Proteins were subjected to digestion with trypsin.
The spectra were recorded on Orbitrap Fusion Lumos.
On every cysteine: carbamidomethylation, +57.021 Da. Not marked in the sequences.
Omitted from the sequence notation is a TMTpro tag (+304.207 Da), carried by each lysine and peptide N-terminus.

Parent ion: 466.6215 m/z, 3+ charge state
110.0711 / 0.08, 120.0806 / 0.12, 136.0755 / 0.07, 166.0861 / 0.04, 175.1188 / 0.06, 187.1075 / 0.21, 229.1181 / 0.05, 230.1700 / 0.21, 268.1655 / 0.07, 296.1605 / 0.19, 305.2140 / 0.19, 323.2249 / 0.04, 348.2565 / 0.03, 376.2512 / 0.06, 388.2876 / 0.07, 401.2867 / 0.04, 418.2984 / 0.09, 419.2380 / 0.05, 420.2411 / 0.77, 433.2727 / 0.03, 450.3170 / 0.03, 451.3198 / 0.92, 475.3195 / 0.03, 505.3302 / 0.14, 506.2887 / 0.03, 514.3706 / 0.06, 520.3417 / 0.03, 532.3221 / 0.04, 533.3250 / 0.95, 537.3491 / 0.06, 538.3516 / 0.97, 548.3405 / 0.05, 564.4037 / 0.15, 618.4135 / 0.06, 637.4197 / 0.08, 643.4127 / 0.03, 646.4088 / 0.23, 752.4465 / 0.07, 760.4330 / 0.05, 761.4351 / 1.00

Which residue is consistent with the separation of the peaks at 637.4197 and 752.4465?
Subtraction gives 115.0268, which matches the residue mass of aspartate (D) (115.0269).

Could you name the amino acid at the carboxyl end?
Lysine (K).

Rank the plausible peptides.
DLLDVSK
Posterior probability: 0.99

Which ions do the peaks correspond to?
761.4351 → b(4)
538.3516 → y(2)
533.3250 → b(2)
451.3198 → y(1)
420.2411 → b(1)
646.4088 → b(3)
187.1075 → int VS
305.2140 → intact tag
505.3302 → a(2)
637.4197 → y(3)
752.4465 → y(4)
618.4135 → a(3)
229.1181 → int LD
520.3417 → y(2)-H2O
433.2727 → y(5)++